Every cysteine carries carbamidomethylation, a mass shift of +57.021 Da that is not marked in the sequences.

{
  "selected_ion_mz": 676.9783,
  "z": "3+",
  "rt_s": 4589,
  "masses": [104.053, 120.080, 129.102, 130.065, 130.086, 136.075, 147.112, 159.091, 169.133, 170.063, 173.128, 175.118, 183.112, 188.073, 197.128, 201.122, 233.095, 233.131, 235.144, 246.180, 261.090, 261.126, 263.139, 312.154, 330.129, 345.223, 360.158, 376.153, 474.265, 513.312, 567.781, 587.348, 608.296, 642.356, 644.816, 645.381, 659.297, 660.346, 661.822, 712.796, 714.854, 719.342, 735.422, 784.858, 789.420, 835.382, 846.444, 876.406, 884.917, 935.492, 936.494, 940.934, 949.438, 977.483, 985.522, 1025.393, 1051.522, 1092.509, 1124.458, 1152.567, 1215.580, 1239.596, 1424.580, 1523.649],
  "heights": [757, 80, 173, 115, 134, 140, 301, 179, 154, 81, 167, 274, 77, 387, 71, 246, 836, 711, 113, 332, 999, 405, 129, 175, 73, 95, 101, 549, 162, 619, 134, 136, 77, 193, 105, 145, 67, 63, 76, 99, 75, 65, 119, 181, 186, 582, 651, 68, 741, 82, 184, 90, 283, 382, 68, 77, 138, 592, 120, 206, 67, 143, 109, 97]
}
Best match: MEVTMDRYENDWNVVK
Confidence in the match: 99%
Calculated mass: 2027.9081 Da | Mass error: +2.4 ppm | Bond coverage: 9 of 15 | Residues whose order the peaks leave open: R7-N13
Fragment matches: 261.090 is b2; 233.095 is a2; 104.053 is M immonium; 884.917 is y14^2+; 835.382 is y13^2+; 246.180 is y2; 147.112 is y1; 949.438 is y15^2+; 201.122 is int. VT; 784.858 is y12^2+; 159.091 is W immonium; 129.102 is y1-18; 173.128 is y3^2+; 136.075 is Y immonium; 130.086 is y1-17; 360.158 is b3; 183.112 is int. VT-18; 661.822 is y10^2+; 876.406 is y14-17^2+; 719.342 is y11^2+

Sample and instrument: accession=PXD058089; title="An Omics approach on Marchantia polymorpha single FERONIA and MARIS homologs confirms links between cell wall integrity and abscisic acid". The sample derives from Marchantia polymorpha. Sample details: run type: fraction series; material: thallus with rhizoids; pooled conditions: Tak-1, Tak-2, Mpfer-1, Mpmri-1; extract: strong cation exchange fractionation; fraction: SCX fraction 7. Cleavage enzyme: trypsin. The spectra come from Q Exactive Plus, and fragmentation was by HCD.